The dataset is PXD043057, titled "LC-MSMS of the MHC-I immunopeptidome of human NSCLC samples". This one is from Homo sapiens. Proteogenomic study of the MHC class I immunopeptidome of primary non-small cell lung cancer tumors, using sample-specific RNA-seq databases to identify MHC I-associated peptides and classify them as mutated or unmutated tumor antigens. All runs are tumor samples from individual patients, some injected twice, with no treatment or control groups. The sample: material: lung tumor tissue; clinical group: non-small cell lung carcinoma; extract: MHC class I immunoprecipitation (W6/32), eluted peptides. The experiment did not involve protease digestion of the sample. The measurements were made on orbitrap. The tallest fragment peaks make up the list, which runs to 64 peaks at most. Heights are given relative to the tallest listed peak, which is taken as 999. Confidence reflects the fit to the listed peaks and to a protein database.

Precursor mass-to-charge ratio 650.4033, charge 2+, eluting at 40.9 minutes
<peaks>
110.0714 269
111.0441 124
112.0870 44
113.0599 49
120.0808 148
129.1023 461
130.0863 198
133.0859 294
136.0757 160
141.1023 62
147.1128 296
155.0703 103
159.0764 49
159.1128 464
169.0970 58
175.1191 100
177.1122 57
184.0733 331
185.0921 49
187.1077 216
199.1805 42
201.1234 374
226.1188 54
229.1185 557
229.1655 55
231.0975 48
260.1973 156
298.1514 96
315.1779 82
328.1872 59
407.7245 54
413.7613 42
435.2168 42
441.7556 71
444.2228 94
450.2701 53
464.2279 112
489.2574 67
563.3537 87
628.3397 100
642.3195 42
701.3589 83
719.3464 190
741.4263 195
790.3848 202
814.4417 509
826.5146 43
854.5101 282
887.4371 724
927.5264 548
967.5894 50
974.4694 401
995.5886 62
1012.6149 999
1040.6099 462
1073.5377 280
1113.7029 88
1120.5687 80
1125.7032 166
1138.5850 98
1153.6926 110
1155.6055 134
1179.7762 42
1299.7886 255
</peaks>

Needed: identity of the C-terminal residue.
K = lysine.

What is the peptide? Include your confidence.
SVIDRKDLIIK [0.99]

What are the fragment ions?
112.0870 is imm(R-NH3); 129.1023 is y1-H2O; 130.0863 is y1-NH3; 147.1128 is y1; 159.1128 is a2; 169.0970 is b2-H2O; 187.1077 is b2; 260.1973 is y2; 407.7245 is b7++; 814.4417 is b7; 927.5264 is b8; 1012.6149 is a9; 1040.6099 is b9; 1113.7029 is y9; 1125.7032 is a10; 1153.6926 is b10
Another precursor seems to contribute: VEVSPATERQW [z=2] - 229.1185 is b2; 328.1872 is b3; 489.2574 is y3; 719.3464 is y5; 790.3848 is y6; 887.4371 is y7; 974.4694 is y8; 1073.5377 is y9